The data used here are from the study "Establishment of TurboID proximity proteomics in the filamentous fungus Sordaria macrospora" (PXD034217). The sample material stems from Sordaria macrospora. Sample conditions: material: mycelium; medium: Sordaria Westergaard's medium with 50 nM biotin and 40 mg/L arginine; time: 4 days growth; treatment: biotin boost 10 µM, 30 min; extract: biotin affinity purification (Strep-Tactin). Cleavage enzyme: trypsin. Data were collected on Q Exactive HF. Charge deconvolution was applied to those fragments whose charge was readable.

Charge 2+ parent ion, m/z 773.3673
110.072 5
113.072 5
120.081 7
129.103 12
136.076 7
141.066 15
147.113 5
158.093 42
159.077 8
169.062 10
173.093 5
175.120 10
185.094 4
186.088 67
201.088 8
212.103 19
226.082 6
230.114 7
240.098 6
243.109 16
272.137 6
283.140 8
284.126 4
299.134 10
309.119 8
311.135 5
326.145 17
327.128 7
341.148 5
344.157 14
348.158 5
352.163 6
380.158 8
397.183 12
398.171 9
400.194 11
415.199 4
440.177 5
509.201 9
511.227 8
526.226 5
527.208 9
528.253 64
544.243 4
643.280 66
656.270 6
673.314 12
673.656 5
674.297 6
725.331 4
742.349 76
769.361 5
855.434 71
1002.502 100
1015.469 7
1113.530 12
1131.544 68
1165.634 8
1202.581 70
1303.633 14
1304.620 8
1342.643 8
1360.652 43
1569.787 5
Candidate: NAGTAEFLVDQQN[-17.0265]R
Posterior probability: 60%
Alternative assignments: NAGTAEFLVDQQ[-17.0265]NR 5%; another sequence or form 35%
The peaks do not settle the modification site.
Ions assigned for the first candidate:
110.072 5 ?
113.072 5 ?
120.081 7 imm F
129.103 12 ?
136.076 7 ?
141.066 15 int. GT-H2O
147.113 5 ?
158.093 42 a2
159.077 8 int. GT
169.062 10 b2-NH3
173.093 5 int. TA
175.120 10 y1
185.094 4 ?
186.088 67 b2
201.088 8 int. AE
212.103 19 int. AGT-H2O
226.082 6 b3-NH3
230.114 7 int. AGT
240.098 6 ?
243.109 16 b3
272.137 6 y2
283.140 8 ?
284.126 4 ?
299.134 10 ?
309.119 8 ?
311.135 5 ?
326.145 17 b4-H2O
327.128 7 b4-NH3
341.148 5 ?
344.157 14 b4
348.158 5 int. AEF
352.163 6 ?
380.158 8 ?
397.183 12 b5-H2O
398.171 9 b5-NH3
400.194 11 y3
415.199 4 b5
440.177 5 ?
509.201 9 ?
511.227 8 y4-NH3
526.226 5 b6-H2O
527.208 9 b6-NH3
528.253 64 y4
544.243 4 ?
643.280 66 y5
656.270 6 ?
673.314 12 ?
673.656 5 ?
674.297 6 ?
725.331 4 ?
742.349 76 y6
769.361 5 ?
855.434 71 y7
1002.502 100 y8
1015.469 7 ?
1113.530 12 y9-H2O
1131.544 68 y9
1165.634 8 ?
1202.581 70 y10
1303.633 14 y11
1304.620 8 ?
1342.643 8 y12-H2O
1360.652 43 y12
1569.787 5 ?